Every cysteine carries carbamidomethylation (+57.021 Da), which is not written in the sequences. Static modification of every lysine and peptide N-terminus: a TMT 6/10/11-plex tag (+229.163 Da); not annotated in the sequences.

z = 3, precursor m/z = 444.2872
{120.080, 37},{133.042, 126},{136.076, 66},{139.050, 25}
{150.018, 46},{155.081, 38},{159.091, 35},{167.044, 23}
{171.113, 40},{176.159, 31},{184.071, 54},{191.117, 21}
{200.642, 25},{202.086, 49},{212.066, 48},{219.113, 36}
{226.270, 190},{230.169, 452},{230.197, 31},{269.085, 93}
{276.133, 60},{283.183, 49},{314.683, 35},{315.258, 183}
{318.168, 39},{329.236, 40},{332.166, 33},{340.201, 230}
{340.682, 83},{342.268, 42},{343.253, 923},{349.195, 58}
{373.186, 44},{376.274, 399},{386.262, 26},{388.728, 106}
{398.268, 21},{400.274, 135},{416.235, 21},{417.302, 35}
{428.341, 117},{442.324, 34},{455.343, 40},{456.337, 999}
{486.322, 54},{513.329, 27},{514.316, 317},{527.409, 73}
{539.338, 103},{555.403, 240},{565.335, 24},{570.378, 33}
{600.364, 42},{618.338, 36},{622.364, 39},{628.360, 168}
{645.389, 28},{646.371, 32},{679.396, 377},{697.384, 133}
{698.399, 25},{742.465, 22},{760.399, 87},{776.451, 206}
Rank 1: LLVPGT(-h2o)YK
Match probability: 0.90
Modified residues: dehydration on T6
Molecular formula: C59[13C]8H109N11[15N]2O14
Source protein: Carboxypeptidase D (CPD, O75976)
Observed mass: 1329.840 Da
Order not fixed by the main ion series: G5-T6
Annotation: [(136.076, "Y immonium"), (155.081, "internal PG"), (230.169, "cleaved tag"), (315.258, "a1"), (340.201, "y4 2+"), (343.253, "b1"), (376.274, "y1"), (388.728, "y5 2+"), (428.341, "a2"), (456.337, "b2"), (527.409, "a3"), (539.338, "y2"), (555.403, "b3"), (679.396, "y4"), (776.451, "y5")]

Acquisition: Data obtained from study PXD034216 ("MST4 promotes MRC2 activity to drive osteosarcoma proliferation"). Organism(s): Homo sapiens. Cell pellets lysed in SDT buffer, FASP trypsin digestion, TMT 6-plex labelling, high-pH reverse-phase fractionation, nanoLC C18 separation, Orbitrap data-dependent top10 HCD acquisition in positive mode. Sample conditions: strain: SaOS-2; material: osteosarcoma cells; tmt mix: MST4 overexpression and empty vector control, three replicates each. The sample was digested using trypsin. Instrument: Orbitrap Fusion, HCD.